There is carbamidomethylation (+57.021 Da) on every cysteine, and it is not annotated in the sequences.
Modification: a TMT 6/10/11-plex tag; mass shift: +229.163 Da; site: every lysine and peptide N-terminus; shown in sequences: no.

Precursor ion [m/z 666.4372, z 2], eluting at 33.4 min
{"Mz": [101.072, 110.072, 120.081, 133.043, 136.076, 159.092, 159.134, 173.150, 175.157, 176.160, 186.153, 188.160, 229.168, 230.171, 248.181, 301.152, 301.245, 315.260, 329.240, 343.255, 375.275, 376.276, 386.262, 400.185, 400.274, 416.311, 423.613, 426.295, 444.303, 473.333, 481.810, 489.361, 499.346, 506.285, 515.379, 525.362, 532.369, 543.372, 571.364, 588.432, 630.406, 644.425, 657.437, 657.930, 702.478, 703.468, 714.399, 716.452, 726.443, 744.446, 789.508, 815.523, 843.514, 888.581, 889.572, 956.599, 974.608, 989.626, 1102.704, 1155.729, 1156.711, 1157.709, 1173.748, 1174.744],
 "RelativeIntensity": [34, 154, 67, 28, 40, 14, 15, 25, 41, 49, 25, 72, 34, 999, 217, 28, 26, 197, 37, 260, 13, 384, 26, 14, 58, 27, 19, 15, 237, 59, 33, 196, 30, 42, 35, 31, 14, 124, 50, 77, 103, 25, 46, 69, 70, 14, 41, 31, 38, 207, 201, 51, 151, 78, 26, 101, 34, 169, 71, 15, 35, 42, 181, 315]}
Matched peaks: 376.276 -> y1 +K, 489.361 -> y2 +L, 588.432 -> y3 +V, 702.478 -> y4 +N, 789.508 -> y5 +S, 888.581 -> y6 +V, 989.626 -> y7 +T, 343.255 -> b1 +L, 444.303 -> b2 +T, 543.372 -> b3 +V, 630.406 -> b4 +S, 744.446 -> b5 +N, 843.514 -> b6 +V, 956.599 -> b7 +L, 426.295 -> b2-H2O, 525.362 -> b3-H2O, 726.443 -> b5-H2O, 315.260 -> a1, 416.311 -> a2, 515.379 -> a3, 716.452 -> a5, 815.523 -> a6, 657.437 -> prec-H2O 2+, 657.930 -> prec-NH3 2+, 301.152 -> internal VSN, 230.171 -> cleaved tag
Leading candidate: LTVSNVLK - 99%
Elemental formula: C55[13C]8H112N12[15N]2O16
Precursor mass error: +0.6 ppm
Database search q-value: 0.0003
Source protein: Transferrin receptor protein 1 (TFRC, P02786)
Location: 375-382
Taxon: Homo sapiens
Measured neutral mass: 1330.860 Da
Order taken from the database: none

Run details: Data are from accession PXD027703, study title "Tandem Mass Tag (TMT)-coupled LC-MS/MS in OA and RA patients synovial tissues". This one is from Homo sapiens. Synovial tissue lysed in SDT buffer (SDS, Tris, DTT), trypsin digestion, TMT labelling, high pH reversed-phase fractionation into fractions, LC-MS/MS on Q Exactive. Conditions of this sample: run type: fraction series; material: synovial tissue; mixed groups: rheumatoid arthritis pools and osteoarthritis pools; extract: high pH reversed-phase peptide fraction. Protease used: trypsin. Instrument used: Q Exactive. Fragmentation used: HCD.